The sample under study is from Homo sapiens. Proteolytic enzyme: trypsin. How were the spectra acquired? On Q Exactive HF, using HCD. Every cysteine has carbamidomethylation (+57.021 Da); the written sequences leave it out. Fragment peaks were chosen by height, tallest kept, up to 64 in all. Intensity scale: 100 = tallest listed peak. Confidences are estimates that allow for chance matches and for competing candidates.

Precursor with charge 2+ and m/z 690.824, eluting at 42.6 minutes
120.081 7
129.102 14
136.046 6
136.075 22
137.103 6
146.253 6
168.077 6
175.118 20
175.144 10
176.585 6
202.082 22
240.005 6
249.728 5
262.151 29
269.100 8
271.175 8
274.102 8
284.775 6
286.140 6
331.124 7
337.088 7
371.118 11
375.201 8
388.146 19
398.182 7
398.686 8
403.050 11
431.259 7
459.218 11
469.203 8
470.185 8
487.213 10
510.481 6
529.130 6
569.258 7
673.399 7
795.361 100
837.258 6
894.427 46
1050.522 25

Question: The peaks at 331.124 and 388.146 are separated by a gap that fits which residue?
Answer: A gap of 57.022 fits glycine (G), residue mass 57.021.

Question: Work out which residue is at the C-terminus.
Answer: Arginine, R.

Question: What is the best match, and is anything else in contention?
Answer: NSEGVVPASYDSR (prob. 0.99)

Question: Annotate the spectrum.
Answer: {"imm(Y)": 136.075, "y1": 175.118, "b2": 202.082, "y2": 262.151, "int(SEG)": 274.102, "int(EGV)": 286.140, "b3": 331.124, "b4-NH3": 371.118, "b4": 388.146, "y7++": 398.182, "a5": 459.218, "b5-H2O": 469.203, "b5-NH3": 470.185, "b5": 487.213, "b6-NH3": 569.258, "y7": 795.361, "y8": 894.427, "y10": 1050.522}